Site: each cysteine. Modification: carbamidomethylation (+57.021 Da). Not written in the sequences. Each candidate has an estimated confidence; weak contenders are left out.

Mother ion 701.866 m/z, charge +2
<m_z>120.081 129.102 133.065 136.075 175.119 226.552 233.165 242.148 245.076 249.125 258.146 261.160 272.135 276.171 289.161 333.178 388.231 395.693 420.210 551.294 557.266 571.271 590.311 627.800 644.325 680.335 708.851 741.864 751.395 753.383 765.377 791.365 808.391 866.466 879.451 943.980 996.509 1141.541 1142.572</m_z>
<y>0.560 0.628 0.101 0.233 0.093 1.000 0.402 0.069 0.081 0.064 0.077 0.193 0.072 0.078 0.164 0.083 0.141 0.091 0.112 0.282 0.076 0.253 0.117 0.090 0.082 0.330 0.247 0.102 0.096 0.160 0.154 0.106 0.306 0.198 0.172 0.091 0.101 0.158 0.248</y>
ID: FLFEIYGLSGEK
Match probability: 99%
Modified residues: none | Calculated mass: 1401.7180 Da | Bond coverage: 6 of 11 | Order not shown by the fragments: F1-L2, F3-E4, G7-L8, G10-K12
What each peak is:
  333.178 y3
  420.210 y4
  590.311 y6
  753.383 y7
  866.466 y8
  1142.572 y10
  261.160 b2
  129.102 y1-H2O
  258.146 y2-H2O
  233.165 a2
  120.081 immonium F
  136.075 immonium Y

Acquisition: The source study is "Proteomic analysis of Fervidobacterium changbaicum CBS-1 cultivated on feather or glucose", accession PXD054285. The sample comes from Fervidobacterium changbaicum. Sample details: strain: CBS-1; genome: CP026721. Enzyme: trypsin. Spectrometer: Orbitrap Exploris 480.